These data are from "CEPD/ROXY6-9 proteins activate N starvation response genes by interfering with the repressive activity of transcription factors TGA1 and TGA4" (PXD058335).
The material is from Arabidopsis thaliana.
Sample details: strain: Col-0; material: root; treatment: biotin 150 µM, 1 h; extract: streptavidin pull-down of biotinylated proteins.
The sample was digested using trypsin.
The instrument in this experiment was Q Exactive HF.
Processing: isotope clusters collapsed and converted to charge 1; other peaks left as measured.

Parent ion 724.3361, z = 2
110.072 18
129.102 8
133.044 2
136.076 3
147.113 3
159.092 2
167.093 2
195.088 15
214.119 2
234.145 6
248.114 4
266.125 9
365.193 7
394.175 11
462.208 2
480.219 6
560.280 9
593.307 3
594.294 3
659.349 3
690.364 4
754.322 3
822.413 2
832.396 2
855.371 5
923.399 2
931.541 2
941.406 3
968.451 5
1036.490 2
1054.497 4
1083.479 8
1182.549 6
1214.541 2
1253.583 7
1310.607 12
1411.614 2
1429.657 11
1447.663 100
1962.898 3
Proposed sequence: HGAVDLTC(cam)SIC(cam)SK
Confidence: 0.99
Could also be: nothing close
Mods: carbamidomethylation on C8 and carbamidomethylation on C11
Monoisotopic mass: 1446.6595 Da
Error: -1.3 ppm
Backbone bonds with an ion: 12 of 12
Measured neutral mass: 1446.658 Da
Residues the ladder does not order: none
Fragment annotation:
147.113 y1
234.145 y2
394.175 y3
594.294 y5
754.322 y6
855.371 y7
968.451 y8
1083.479 y9
1182.549 y10
1253.583 y11
1310.607 y12
195.088 b2
266.125 b3
365.193 b4
480.219 b5
593.307 b6
941.406 b9
1054.497 b10
129.102 y1-H2O
248.114 b3-H2O
462.208 b5-H2O
923.399 b9-H2O
1036.490 b10-H2O
167.093 a2
1447.663 precursor
110.072 imm(H)
133.044 imm(C(cam))